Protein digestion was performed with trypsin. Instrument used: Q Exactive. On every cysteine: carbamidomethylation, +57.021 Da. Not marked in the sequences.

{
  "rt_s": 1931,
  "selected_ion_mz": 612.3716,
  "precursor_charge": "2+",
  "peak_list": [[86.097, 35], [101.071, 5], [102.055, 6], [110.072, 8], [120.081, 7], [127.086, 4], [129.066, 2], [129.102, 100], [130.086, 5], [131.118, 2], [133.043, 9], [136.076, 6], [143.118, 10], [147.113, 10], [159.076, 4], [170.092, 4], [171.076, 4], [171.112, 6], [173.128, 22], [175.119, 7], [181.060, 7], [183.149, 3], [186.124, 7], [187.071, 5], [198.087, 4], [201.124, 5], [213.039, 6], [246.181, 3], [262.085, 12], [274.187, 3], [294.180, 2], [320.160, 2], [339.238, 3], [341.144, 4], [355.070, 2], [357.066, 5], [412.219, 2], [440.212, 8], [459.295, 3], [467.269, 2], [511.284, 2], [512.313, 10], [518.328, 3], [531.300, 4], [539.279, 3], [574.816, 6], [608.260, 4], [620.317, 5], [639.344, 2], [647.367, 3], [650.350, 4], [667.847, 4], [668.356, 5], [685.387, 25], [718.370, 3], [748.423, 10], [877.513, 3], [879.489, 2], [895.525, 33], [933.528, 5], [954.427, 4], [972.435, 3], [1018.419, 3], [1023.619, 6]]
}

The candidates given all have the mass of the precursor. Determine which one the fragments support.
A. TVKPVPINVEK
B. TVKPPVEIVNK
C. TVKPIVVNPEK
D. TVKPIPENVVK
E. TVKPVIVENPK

Answer: D
The b and y ion matches total 5 for A, 5 for B, 6 for C, 9 for D and 5 for E.

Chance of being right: 0.99
Ion assignments:
147.113 → y1
246.181 → y2
459.295 → y4
685.387 → y6
895.525 → y8
1023.619 → y9
512.313 → y9(2+)
201.124 → b2
879.489 → b8
129.102 → y1-18
130.086 → y1-17
668.356 → y6-17
877.513 → y8-18
748.423 → b7-17
173.128 → a2
339.238 → int KPI
341.144 → int PEN
440.212 → int PENV
539.279 → int PENVV
650.350 → int PIPENV
86.097 → imm L/I
102.055 → imm E